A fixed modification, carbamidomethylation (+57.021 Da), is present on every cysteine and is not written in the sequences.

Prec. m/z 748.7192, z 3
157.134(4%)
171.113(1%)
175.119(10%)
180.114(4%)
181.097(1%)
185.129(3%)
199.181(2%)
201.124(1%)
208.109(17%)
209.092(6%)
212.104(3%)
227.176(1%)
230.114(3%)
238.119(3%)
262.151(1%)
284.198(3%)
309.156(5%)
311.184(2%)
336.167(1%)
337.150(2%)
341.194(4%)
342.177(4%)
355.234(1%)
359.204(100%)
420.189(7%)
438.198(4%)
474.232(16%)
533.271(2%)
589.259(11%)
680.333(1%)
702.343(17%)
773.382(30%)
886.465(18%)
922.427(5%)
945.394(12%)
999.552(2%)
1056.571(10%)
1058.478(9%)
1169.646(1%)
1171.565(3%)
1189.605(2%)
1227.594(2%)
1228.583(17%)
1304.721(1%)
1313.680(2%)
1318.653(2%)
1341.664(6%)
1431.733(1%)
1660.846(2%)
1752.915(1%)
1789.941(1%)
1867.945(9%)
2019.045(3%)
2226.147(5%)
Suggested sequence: QPGATLEAGDILGILALDDPSR with a sodium ion in place of a proton (+21.982 Da) (unlocalised)
Match confidence: high
Observed mass: 2243.136 Da
Peak annotations: 175.12 (y1) | 262.15 (y2) | 359.20 (y3) | 474.23 (y4) | 589.26 (y5) | 702.34 (y6) | 773.38 (y7) | 886.47 (y8) | 999.55 (y9) | 1056.57 (y10) | 1169.65 (y11) | 1789.94 (y17) | 2019.05 (y20) | 341.19 (y3-H2O) | 342.18 (y3-NH3) | 208.11 (b2-H2O) | 209.09 (b2-NH3) | 336.17 (b4-H2O) | 337.15 (b4-NH3) | 438.20 (b5-NH3) | 945.39 (b10-NH3) | 1058.48 (b11-NH3) | 1171.57 (b12-NH3) | 1227.59 (b13-H2O) | 1228.58 (b13-NH3) | 1341.66 (b14-NH3) | 1752.92 (b18-H2O) | 1867.95 (b19-H2O) | 157.13 (int LA-CO) | 171.11 (int LG) | 185.13 (int LA) | 199.18 (int IL-CO) | 212.10 (int GAT-H2O) | 227.18 (int IL) | 230.11 (int GAT) | 284.20 (int ILG) | 355.23 (int GILA)

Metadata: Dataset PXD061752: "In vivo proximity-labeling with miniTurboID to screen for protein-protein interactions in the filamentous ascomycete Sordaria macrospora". The sample was sourced from Sordaria macrospora. The digestion used trypsin. Measurements were performed with Q Exactive HF as the instrument. Where isotope peaks gave a fragment's charge, it was converted to its singly charged m/z.